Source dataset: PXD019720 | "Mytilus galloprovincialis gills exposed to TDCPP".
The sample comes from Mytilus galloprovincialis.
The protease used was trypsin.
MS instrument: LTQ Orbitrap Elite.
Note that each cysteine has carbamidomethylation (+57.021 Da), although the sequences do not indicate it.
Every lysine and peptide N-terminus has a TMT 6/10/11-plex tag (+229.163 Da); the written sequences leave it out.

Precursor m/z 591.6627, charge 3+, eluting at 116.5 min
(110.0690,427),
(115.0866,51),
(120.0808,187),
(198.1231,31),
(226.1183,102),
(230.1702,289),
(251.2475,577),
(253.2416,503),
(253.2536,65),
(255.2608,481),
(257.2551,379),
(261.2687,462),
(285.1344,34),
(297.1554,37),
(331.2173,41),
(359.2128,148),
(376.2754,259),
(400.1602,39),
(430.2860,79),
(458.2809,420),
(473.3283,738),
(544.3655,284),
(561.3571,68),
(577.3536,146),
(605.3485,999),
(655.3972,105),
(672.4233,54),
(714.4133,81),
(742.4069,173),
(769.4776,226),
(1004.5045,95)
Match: EVFHFDPQAPK
Assignment confidence: near certain, 99%
Modifications: only the fixed ones; Molecular formula: C78[13C]8H127N17[15N]2O21; Precursor error: -0.0 ppm; Share of listed intensity explained: 66%; Bond coverage: 9 of 10; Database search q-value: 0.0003; Organism: Mytilus galloprovincialis; Observed mass: 1771.966 Da; Residues the ladder does not order: F5-D6
Peak annotations: {"605.35": "b3", "473.33": "y2", "110.07": "imm. H", "458.28": "b2", "230.17": "whole tag", "544.37": "y3", "376.28": "y1", "769.48": "y5", "120.08": "imm. F", "742.41": "b4", "359.21": "b1", "577.35": "a3", "655.40": "y4-NH3", "226.12": "internal-PQ", "1004.50": "b6", "714.41": "a4", "430.29": "a2", "672.42": "y4", "331.22": "a1", "400.16": "internal-HFD", "297.16": "internal-PQA", "285.13": "internal-FH", "198.12": "internal-PQ-CO"}